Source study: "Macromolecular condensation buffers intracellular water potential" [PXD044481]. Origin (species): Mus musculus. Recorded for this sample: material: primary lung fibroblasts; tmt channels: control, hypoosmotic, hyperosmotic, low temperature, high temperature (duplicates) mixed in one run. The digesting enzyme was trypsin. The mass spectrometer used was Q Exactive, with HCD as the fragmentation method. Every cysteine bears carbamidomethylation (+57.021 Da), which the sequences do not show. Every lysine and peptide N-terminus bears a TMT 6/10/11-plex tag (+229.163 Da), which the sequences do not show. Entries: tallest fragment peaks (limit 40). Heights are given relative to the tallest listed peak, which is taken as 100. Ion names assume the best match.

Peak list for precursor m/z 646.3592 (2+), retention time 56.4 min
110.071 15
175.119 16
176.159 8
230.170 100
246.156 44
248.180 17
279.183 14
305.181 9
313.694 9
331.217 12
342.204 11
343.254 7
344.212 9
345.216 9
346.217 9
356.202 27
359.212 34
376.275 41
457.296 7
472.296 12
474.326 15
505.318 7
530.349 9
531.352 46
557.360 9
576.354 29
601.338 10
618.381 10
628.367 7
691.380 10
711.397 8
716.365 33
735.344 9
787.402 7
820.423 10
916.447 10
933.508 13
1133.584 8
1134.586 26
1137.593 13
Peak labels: y1 +K at 376.275, y2 +E at 505.318, y3 +A at 576.354, y4 +D at 691.380, y5 +E at 820.423, y6 +I at 933.508, b1 +E at 359.212, b2 +I at 472.296, b3 +E at 601.338, b4 +D at 716.365, b5 +A at 787.402, b6 +E at 916.447, a1 at 331.217, intact tag at 230.170
Peptide call: EIEDAEK
Confidence: 0.50
Competing matches: ELEDAEK (0.50)
I/L variants: identical fragment masses.